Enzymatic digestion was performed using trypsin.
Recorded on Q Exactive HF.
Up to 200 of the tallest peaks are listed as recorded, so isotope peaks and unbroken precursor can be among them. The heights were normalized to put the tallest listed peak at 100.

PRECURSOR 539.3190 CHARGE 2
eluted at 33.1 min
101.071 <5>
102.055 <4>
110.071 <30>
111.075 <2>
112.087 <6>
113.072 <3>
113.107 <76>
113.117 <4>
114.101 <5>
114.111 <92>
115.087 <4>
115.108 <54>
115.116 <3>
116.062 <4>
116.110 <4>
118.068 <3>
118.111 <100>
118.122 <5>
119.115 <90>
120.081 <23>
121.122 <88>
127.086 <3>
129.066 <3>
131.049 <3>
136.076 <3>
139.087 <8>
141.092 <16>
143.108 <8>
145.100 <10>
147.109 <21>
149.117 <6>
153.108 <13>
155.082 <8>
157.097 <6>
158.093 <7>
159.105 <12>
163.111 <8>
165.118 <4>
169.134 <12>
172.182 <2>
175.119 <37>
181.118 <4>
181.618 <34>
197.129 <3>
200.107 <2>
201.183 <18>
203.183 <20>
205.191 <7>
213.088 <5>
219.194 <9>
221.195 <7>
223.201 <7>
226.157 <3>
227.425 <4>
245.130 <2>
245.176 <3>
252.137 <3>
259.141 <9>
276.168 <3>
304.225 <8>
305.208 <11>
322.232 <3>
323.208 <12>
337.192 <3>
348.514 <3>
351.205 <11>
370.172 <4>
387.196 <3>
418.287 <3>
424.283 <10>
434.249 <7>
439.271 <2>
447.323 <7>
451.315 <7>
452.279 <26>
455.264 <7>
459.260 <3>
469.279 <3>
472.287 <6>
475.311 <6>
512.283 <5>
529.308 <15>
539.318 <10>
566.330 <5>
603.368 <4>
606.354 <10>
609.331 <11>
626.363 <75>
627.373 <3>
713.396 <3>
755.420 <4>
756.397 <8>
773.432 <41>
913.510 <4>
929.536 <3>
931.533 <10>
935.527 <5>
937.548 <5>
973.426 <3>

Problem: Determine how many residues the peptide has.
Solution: It contains 7 residues.

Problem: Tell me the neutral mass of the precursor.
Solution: Applying (m/z − 1.00728) × 2 yields 1076.623 Da.

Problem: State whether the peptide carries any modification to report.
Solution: Yes. On the peptide: an iTRAQ 8-plex tag on the N-terminus.

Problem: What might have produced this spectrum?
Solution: (itraq8)-FPGPVTR [highly likely]

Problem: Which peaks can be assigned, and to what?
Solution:
y(1) 175.119
y(2) 276.168
y(4) 472.287
y(5) 529.308
y(6) 626.363
b(1) 452.279
b(3) 606.354
y(1)-NH3 158.093
y(2)-NH3 259.141
y(4)-NH3 455.264
y(5)-NH3 512.283
y(6)-NH3 609.331
a(1) 424.283
p 2+ 539.318
int(PGPV) 351.205
immonium R-NH3 112.087
reporter ion 113.107
reporter ion 113.117
reporter ion 114.111
reporter ion 115.108
reporter ion 115.116
reporter ion 116.110
reporter ion 118.111
reporter ion 118.122
reporter ion 119.115
reporter ion 121.122

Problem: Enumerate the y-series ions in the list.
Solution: y1, y2, y4, y5 and y6.